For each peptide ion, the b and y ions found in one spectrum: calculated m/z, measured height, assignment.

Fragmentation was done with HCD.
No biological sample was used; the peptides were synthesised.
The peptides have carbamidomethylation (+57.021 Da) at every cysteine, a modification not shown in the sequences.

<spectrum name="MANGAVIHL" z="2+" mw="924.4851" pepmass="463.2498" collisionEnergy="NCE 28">
<peaks>
  <pt mz="132.1019" intensity="124" annotation="y1"/>
  <pt mz="203.0849" intensity="562" annotation="b2"/>
  <pt mz="269.1608" intensity="870" annotation="y2"/>
  <pt mz="317.1278" intensity="96" annotation="b3"/>
  <pt mz="382.2449" intensity="384" annotation="y3"/>
  <pt mz="481.3133" intensity="212" annotation="y4"/>
  <pt mz="552.3504" intensity="112" annotation="y5"/>
  <pt mz="609.3719" intensity="356" annotation="y6"/>
  <pt mz="723.4148" intensity="1000" annotation="y7"/>
  <pt mz="794.4519" intensity="623" annotation="y8"/>
</peaks>
</spectrum>

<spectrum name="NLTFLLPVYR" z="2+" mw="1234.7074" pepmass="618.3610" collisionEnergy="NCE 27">
<peaks>
  <pt mz="175.1190" intensity="38" annotation="y1"/>
  <pt mz="228.1343" intensity="598" annotation="b2"/>
  <pt mz="324.1974" intensity="6" annotation="y5^2"/>
  <pt mz="329.1819" intensity="239" annotation="b3"/>
  <pt mz="338.1823" intensity="20" annotation="y2"/>
  <pt mz="437.2507" intensity="12" annotation="y3"/>
  <pt mz="454.2737" intensity="8" annotation="y7^2"/>
  <pt mz="476.2504" intensity="51" annotation="b4"/>
  <pt mz="504.7975" intensity="14" annotation="y8^2"/>
  <pt mz="534.3035" intensity="857" annotation="y4"/>
  <pt mz="561.3395" intensity="31" annotation="y9^2"/>
  <pt mz="589.3344" intensity="95" annotation="b5"/>
  <pt mz="647.3875" intensity="572" annotation="y5"/>
  <pt mz="702.4185" intensity="44" annotation="b6"/>
  <pt mz="760.4716" intensity="576" annotation="y6"/>
  <pt mz="907.5400" intensity="745" annotation="y7"/>
  <pt mz="1008.5877" intensity="1000" annotation="y8"/>
  <pt mz="1121.6718" intensity="3" annotation="y9"/>
</peaks>
</spectrum>

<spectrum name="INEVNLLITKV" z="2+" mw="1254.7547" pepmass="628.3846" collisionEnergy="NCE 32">
<peaks>
  <pt mz="118.0863" intensity="21" annotation="y1"/>
  <pt mz="228.1343" intensity="1000" annotation="b2"/>
  <pt mz="246.1812" intensity="457" annotation="y2"/>
  <pt mz="347.2289" intensity="593" annotation="y3"/>
  <pt mz="357.1768" intensity="675" annotation="b3"/>
  <pt mz="456.2453" intensity="199" annotation="b4"/>
  <pt mz="460.3130" intensity="397" annotation="y4"/>
  <pt mz="570.2882" intensity="139" annotation="b5"/>
  <pt mz="573.3970" intensity="297" annotation="y5"/>
  <pt mz="683.3723" intensity="156" annotation="b6"/>
  <pt mz="686.4811" intensity="125" annotation="y6"/>
  <pt mz="796.4564" intensity="95" annotation="b7"/>
  <pt mz="800.5240" intensity="507" annotation="y7"/>
  <pt mz="899.5924" intensity="335" annotation="y8"/>
  <pt mz="909.5404" intensity="16" annotation="b8"/>
  <pt mz="1028.6350" intensity="397" annotation="y9"/>
  <pt mz="1142.6780" intensity="380" annotation="y10"/>
</peaks>
</spectrum>

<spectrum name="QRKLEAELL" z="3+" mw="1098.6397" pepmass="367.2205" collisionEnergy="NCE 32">
<peaks>
  <pt mz="132.1019" intensity="1000" annotation="y1"/>
  <pt mz="285.1670" intensity="186" annotation="b2"/>
  <pt mz="328.1979" intensity="80" annotation="b5^2"/>
  <pt mz="363.7165" intensity="392" annotation="b6^2"/>
  <pt mz="428.2378" intensity="76" annotation="b7^2"/>
  <pt mz="526.3460" intensity="142" annotation="b4"/>
  <pt mz="655.3886" intensity="285" annotation="b5"/>
  <pt mz="726.4257" intensity="188" annotation="b6"/>
  <pt mz="855.4683" intensity="324" annotation="b7"/>
</peaks>
</spectrum>

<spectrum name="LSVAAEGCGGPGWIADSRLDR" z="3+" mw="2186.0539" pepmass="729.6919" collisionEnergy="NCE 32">
<peaks>
  <pt mz="175.1190" intensity="261" annotation="y1"/>
  <pt mz="201.1234" intensity="265" annotation="b2"/>
  <pt mz="290.1459" intensity="11" annotation="y2"/>
  <pt mz="300.1918" intensity="138" annotation="b3"/>
  <pt mz="323.6852" intensity="54" annotation="y5^2"/>
  <pt mz="371.2289" intensity="92" annotation="b4"/>
  <pt mz="403.2299" intensity="10" annotation="y3"/>
  <pt mz="416.7172" intensity="22" annotation="y7^2"/>
  <pt mz="442.2660" intensity="22" annotation="b5"/>
  <pt mz="473.2592" intensity="54" annotation="y8^2"/>
  <pt mz="566.2989" intensity="17" annotation="y9^2"/>
  <pt mz="571.3086" intensity="17" annotation="b6"/>
  <pt mz="594.8096" intensity="69" annotation="y10^2"/>
  <pt mz="643.3360" intensity="148" annotation="y11^2"/>
  <pt mz="646.3631" intensity="194" annotation="y5"/>
  <pt mz="671.8467" intensity="125" annotation="y12^2"/>
  <pt mz="700.3575" intensity="351" annotation="y13^2"/>
  <pt mz="761.3900" intensity="9" annotation="y6"/>
  <pt mz="780.3728" intensity="203" annotation="y14^2"/>
  <pt mz="808.8835" intensity="1000" annotation="y15^2"/>
  <pt mz="832.4272" intensity="16" annotation="y7"/>
  <pt mz="873.4048" intensity="587" annotation="y16^2"/>
  <pt mz="908.9234" intensity="687" annotation="y17^2"/>
  <pt mz="944.4420" intensity="599" annotation="y18^2"/>
  <pt mz="993.9761" intensity="126" annotation="y19^2"/>
  <pt mz="1037.4922" intensity="120" annotation="y20^2"/>
</peaks>
</spectrum>

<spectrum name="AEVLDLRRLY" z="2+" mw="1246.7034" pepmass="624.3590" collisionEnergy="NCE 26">
<peaks>
  <pt mz="182.0812" intensity="305" annotation="y1"/>
  <pt mz="201.0870" intensity="145" annotation="b2"/>
  <pt mz="295.1652" intensity="104" annotation="y2"/>
  <pt mz="300.1554" intensity="168" annotation="b3"/>
  <pt mz="360.7294" intensity="1000" annotation="y5^2"/>
  <pt mz="413.2395" intensity="29" annotation="b4"/>
  <pt mz="418.2429" intensity="52" annotation="y6^2"/>
  <pt mz="451.2664" intensity="53" annotation="y3"/>
  <pt mz="474.7849" intensity="42" annotation="y7^2"/>
  <pt mz="477.2800" intensity="306" annotation="b8^2"/>
  <pt mz="524.3191" intensity="924" annotation="y8^2"/>
  <pt mz="528.2664" intensity="66" annotation="b5"/>
  <pt mz="533.8220" intensity="248" annotation="b9^2"/>
  <pt mz="720.4515" intensity="68" annotation="y5"/>
  <pt mz="953.5527" intensity="88" annotation="b8"/>
</peaks>
</spectrum>

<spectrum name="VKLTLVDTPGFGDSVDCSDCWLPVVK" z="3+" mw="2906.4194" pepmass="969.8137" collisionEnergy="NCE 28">
<peaks>
  <pt mz="147.1128" intensity="103" annotation="y1"/>
  <pt mz="228.1707" intensity="65" annotation="b2"/>
  <pt mz="246.1812" intensity="167" annotation="y2"/>
  <pt mz="341.2547" intensity="27" annotation="b3"/>
  <pt mz="345.2496" intensity="25" annotation="y3"/>
  <pt mz="371.2365" intensity="22" annotation="y6^2"/>
  <pt mz="442.3024" intensity="1000" annotation="y4"/>
  <pt mz="555.3865" intensity="208" annotation="y5"/>
  <pt mz="654.4549" intensity="101" annotation="b6"/>
  <pt mz="741.4658" intensity="76" annotation="y6"/>
  <pt mz="769.4818" intensity="70" annotation="b7"/>
  <pt mz="870.5295" intensity="106" annotation="b8"/>
  <pt mz="901.4964" intensity="73" annotation="y7"/>
  <pt mz="1016.5234" intensity="78" annotation="y8"/>
  <pt mz="1019.4559" intensity="80" annotation="y18^2"/>
  <pt mz="1024.6038" intensity="33" annotation="b10"/>
  <pt mz="1103.5554" intensity="144" annotation="y9"/>
  <pt mz="1171.6721" intensity="38" annotation="b11"/>
  <pt mz="1263.5861" intensity="79" annotation="y10"/>
  <pt mz="1343.7206" intensity="32" annotation="b13"/>
  <pt mz="1378.6130" intensity="176" annotation="y11"/>
  <pt mz="1477.6814" intensity="22" annotation="y12"/>
  <pt mz="1529.8210" intensity="29" annotation="b15"/>
  <pt mz="1736.7618" intensity="20" annotation="y15"/>
</peaks>
</spectrum>

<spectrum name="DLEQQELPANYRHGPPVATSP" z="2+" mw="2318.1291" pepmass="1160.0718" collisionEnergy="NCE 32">
<peaks>
  <pt mz="116.0706" intensity="76" annotation="y1"/>
  <pt mz="203.1026" intensity="92" annotation="y2"/>
  <pt mz="229.1183" intensity="425" annotation="b2"/>
  <pt mz="358.1609" intensity="541" annotation="b3"/>
  <pt mz="375.1874" intensity="192" annotation="y4"/>
  <pt mz="486.2195" intensity="475" annotation="b4"/>
  <pt mz="571.3086" intensity="110" annotation="y6"/>
  <pt mz="614.2780" intensity="434" annotation="b5"/>
  <pt mz="668.3614" intensity="587" annotation="y7"/>
  <pt mz="732.3731" intensity="199" annotation="y14^2"/>
  <pt mz="743.3206" intensity="1000" annotation="b6"/>
  <pt mz="788.9152" intensity="115" annotation="y15^2"/>
  <pt mz="826.3948" intensity="95" annotation="b14^2"/>
  <pt mz="853.4365" intensity="57" annotation="y16^2"/>
  <pt mz="856.4047" intensity="277" annotation="b7"/>
  <pt mz="862.4418" intensity="168" annotation="y9"/>
  <pt mz="874.9212" intensity="89" annotation="b15^2"/>
  <pt mz="923.4476" intensity="61" annotation="b16^2"/>
  <pt mz="972.9818" intensity="377" annotation="b17^2"/>
  <pt mz="981.4951" intensity="68" annotation="y18^2"/>
  <pt mz="1008.5003" intensity="251" annotation="b18^2"/>
  <pt mz="1018.5428" intensity="165" annotation="y10"/>
  <pt mz="1046.0164" intensity="61" annotation="y19^2"/>
  <pt mz="1059.0242" intensity="75" annotation="b19^2"/>
  <pt mz="1102.5402" intensity="130" annotation="b20^2"/>
  <pt mz="1102.5583" intensity="130" annotation="y20^2"/>
  <pt mz="1181.6062" intensity="141" annotation="y11"/>
  <pt mz="1295.6492" intensity="113" annotation="y12"/>
  <pt mz="1366.6863" intensity="85" annotation="y13"/>
  <pt mz="1457.7019" intensity="52" annotation="b12"/>
  <pt mz="1463.7390" intensity="723" annotation="y14"/>
  <pt mz="1576.8230" intensity="81" annotation="y15"/>
</peaks>
</spectrum>

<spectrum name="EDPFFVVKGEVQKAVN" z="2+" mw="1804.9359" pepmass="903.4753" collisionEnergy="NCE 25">
<peaks>
  <pt mz="133.0608" intensity="43" annotation="y1"/>
  <pt mz="232.1292" intensity="29" annotation="y2"/>
  <pt mz="245.0768" intensity="26" annotation="b2"/>
  <pt mz="303.1663" intensity="19" annotation="y3"/>
  <pt mz="342.1296" intensity="26" annotation="b3"/>
  <pt mz="431.2613" intensity="81" annotation="y4"/>
  <pt mz="489.1980" intensity="55" annotation="b4"/>
  <pt mz="559.3198" intensity="54" annotation="y5"/>
  <pt mz="585.8457" intensity="13" annotation="y11^2"/>
  <pt mz="636.2664" intensity="154" annotation="b5"/>
  <pt mz="658.3882" intensity="29" annotation="y6"/>
  <pt mz="659.3799" intensity="52" annotation="y12^2"/>
  <pt mz="735.3348" intensity="214" annotation="b6"/>
  <pt mz="752.3958" intensity="62" annotation="b13^2"/>
  <pt mz="781.4405" intensity="1000" annotation="y14^2"/>
  <pt mz="787.4308" intensity="23" annotation="y7"/>
  <pt mz="787.9143" intensity="416" annotation="b14^2"/>
  <pt mz="834.4033" intensity="139" annotation="b7"/>
  <pt mz="837.4485" intensity="596" annotation="b15^2"/>
  <pt mz="838.9540" intensity="30" annotation="y15^2"/>
  <pt mz="844.4523" intensity="147" annotation="y8"/>
  <pt mz="962.4982" intensity="17" annotation="b8"/>
  <pt mz="972.5472" intensity="131" annotation="y9"/>
  <pt mz="1019.5197" intensity="16" annotation="b9"/>
  <pt mz="1071.6157" intensity="110" annotation="y10"/>
  <pt mz="1148.5623" intensity="33" annotation="b10"/>
  <pt mz="1170.6841" intensity="79" annotation="y11"/>
  <pt mz="1247.6306" intensity="51" annotation="b11"/>
  <pt mz="1317.7526" intensity="25" annotation="y12"/>
  <pt mz="1375.6892" intensity="43" annotation="b12"/>
  <pt mz="1503.7842" intensity="19" annotation="b13"/>
</peaks>
</spectrum>

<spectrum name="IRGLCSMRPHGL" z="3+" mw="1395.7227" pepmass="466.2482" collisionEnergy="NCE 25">
<peaks>
  <pt mz="132.1019" intensity="115" annotation="y1"/>
  <pt mz="189.1234" intensity="319" annotation="y2"/>
  <pt mz="326.1823" intensity="32" annotation="y3"/>
  <pt mz="440.2980" intensity="48" annotation="b4"/>
  <pt mz="479.2233" intensity="78" annotation="y8^2"/>
  <pt mz="487.7548" intensity="212" annotation="b8^2"/>
  <pt mz="536.2811" intensity="157" annotation="b9^2"/>
  <pt mz="564.2761" intensity="98" annotation="y10^2"/>
  <pt mz="579.3362" intensity="58" annotation="y5"/>
  <pt mz="600.3286" intensity="26" annotation="b5"/>
  <pt mz="604.8106" intensity="1000" annotation="b10^2"/>
  <pt mz="633.3214" intensity="290" annotation="b11^2"/>
  <pt mz="642.3266" intensity="585" annotation="y11^2"/>
  <pt mz="687.3607" intensity="60" annotation="b6"/>
  <pt mz="710.3766" intensity="48" annotation="y6"/>
  <pt mz="797.4087" intensity="76" annotation="y7"/>
  <pt mz="957.4393" intensity="29" annotation="y8"/>
</peaks>
</spectrum>

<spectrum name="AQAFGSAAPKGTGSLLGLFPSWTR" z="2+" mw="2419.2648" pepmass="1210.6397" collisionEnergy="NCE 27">
<peaks>
  <pt mz="175.1190" intensity="180" annotation="y1"/>
  <pt mz="200.1030" intensity="105" annotation="b2"/>
  <pt mz="271.1401" intensity="205" annotation="b3"/>
  <pt mz="276.1666" intensity="81" annotation="y2"/>
  <pt mz="418.2085" intensity="65" annotation="b4"/>
  <pt mz="549.2780" intensity="39" annotation="y4"/>
  <pt mz="562.2620" intensity="70" annotation="b6"/>
  <pt mz="633.2991" intensity="192" annotation="b7"/>
  <pt mz="646.3307" intensity="877" annotation="y5"/>
  <pt mz="704.3362" intensity="512" annotation="b8"/>
  <pt mz="793.3992" intensity="402" annotation="y6"/>
  <pt mz="858.9752" intensity="283" annotation="y16^2"/>
  <pt mz="894.4938" intensity="150" annotation="y17^2"/>
  <pt mz="906.4832" intensity="63" annotation="y7"/>
  <pt mz="929.4839" intensity="78" annotation="b10"/>
  <pt mz="930.0123" intensity="88" annotation="y18^2"/>
  <pt mz="963.5047" intensity="248" annotation="y8"/>
  <pt mz="973.5283" intensity="104" annotation="y19^2"/>
  <pt mz="986.5054" intensity="67" annotation="b11"/>
  <pt mz="1002.0391" intensity="173" annotation="y20^2"/>
  <pt mz="1075.5732" intensity="194" annotation="y21^2"/>
  <pt mz="1076.5887" intensity="241" annotation="y9"/>
  <pt mz="1087.5531" intensity="70" annotation="b12"/>
  <pt mz="1111.0918" intensity="206" annotation="y22^2"/>
  <pt mz="1231.6066" intensity="37" annotation="b14"/>
  <pt mz="1276.7048" intensity="40" annotation="y11"/>
  <pt mz="1333.7263" intensity="140" annotation="y12"/>
  <pt mz="1344.6907" intensity="41" annotation="b15"/>
  <pt mz="1434.7739" intensity="72" annotation="y13"/>
  <pt mz="1457.7747" intensity="117" annotation="b16"/>
  <pt mz="1491.7954" intensity="356" annotation="y14"/>
  <pt mz="1619.8904" intensity="55" annotation="y15"/>
  <pt mz="1627.8802" intensity="129" annotation="b18"/>
  <pt mz="1716.9431" intensity="1000" annotation="y16"/>
  <pt mz="1774.9486" intensity="154" annotation="b19"/>
  <pt mz="1787.9802" intensity="157" annotation="y17"/>
  <pt mz="1859.0173" intensity="80" annotation="y18"/>
</peaks>
</spectrum>

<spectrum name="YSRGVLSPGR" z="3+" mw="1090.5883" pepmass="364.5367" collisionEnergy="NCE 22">
<peaks>
  <pt mz="165.1002" intensity="341" annotation="y3^2"/>
  <pt mz="175.1190" intensity="62" annotation="y1"/>
  <pt mz="208.6162" intensity="150" annotation="y4^2"/>
  <pt mz="232.1404" intensity="88" annotation="y2"/>
  <pt mz="265.1583" intensity="28" annotation="y5^2"/>
  <pt mz="282.1505" intensity="46" annotation="b5^2"/>
  <pt mz="329.1932" intensity="1000" annotation="y3"/>
  <pt mz="338.6925" intensity="58" annotation="b6^2"/>
  <pt mz="382.2085" intensity="107" annotation="b7^2"/>
  <pt mz="407.2037" intensity="9" annotation="b3"/>
  <pt mz="416.2252" intensity="614" annotation="y4"/>
  <pt mz="421.2538" intensity="36" annotation="y8^2"/>
  <pt mz="464.2252" intensity="18" annotation="b4"/>
  <pt mz="464.7698" intensity="314" annotation="y9^2"/>
  <pt mz="529.3093" intensity="116" annotation="y5"/>
  <pt mz="563.2936" intensity="375" annotation="b5"/>
  <pt mz="676.3777" intensity="244" annotation="b6"/>
  <pt mz="763.4097" intensity="103" annotation="b7"/>
</peaks>
</spectrum>

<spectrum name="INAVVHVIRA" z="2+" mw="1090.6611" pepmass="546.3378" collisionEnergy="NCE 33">
<peaks>
  <pt mz="228.1343" intensity="558" annotation="b2"/>
  <pt mz="246.1561" intensity="87" annotation="y2"/>
  <pt mz="298.1874" intensity="207" annotation="y5^2"/>
  <pt mz="299.1714" intensity="739" annotation="b3"/>
  <pt mz="347.7216" intensity="156" annotation="y6^2"/>
  <pt mz="359.2401" intensity="123" annotation="y3"/>
  <pt mz="397.2558" intensity="155" annotation="y7^2"/>
  <pt mz="398.2398" intensity="190" annotation="b4"/>
  <pt mz="432.7743" intensity="291" annotation="y8^2"/>
  <pt mz="458.3085" intensity="260" annotation="y4"/>
  <pt mz="489.7958" intensity="411" annotation="y9^2"/>
  <pt mz="497.3082" intensity="40" annotation="b5"/>
  <pt mz="501.8140" intensity="38" annotation="b9^2"/>
  <pt mz="595.3674" intensity="849" annotation="y5"/>
  <pt mz="634.3671" intensity="58" annotation="b6"/>
  <pt mz="694.4359" intensity="1000" annotation="y6"/>
  <pt mz="733.4355" intensity="34" annotation="b7"/>
  <pt mz="793.5043" intensity="371" annotation="y7"/>
  <pt mz="846.5196" intensity="14" annotation="b8"/>
  <pt mz="864.5414" intensity="534" annotation="y8"/>
  <pt mz="978.5844" intensity="235" annotation="y9"/>
</peaks>
</spectrum>